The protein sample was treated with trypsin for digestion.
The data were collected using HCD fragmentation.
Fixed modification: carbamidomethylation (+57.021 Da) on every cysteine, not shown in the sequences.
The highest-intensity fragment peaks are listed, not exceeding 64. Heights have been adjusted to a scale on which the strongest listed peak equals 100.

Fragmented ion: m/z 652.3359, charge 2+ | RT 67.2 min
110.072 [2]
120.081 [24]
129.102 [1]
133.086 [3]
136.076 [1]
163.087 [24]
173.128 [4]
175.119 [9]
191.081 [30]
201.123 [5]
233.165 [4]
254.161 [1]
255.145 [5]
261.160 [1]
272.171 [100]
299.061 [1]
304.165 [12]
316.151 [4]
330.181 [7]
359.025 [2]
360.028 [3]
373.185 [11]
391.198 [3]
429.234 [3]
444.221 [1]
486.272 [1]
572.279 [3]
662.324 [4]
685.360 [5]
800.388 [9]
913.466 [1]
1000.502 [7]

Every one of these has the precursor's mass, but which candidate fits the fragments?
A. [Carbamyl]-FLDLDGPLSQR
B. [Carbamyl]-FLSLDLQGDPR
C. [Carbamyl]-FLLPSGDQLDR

B, which is [Carbamyl]-FLSLDLQGDPR. Series b and y, matched ions: 4 for A, 11 for B and 5 for C.

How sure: 0.99
Interpreted peaks: y2 272.171; b1 191.081; a1 163.087; immonium F 120.081; b2 304.165; b3-H2O 373.185; y1 175.119; y7 800.388; y9 1000.502; int(LS) 201.123; y6 685.360; y2-NH3 255.145; int(SLD) 316.151; int(LS-CO) 173.128; b3 391.198; y5 572.279; int(LSLD) 429.234; y8 913.466; y2-H2O 254.161; y4 444.221; b4-H2O 486.272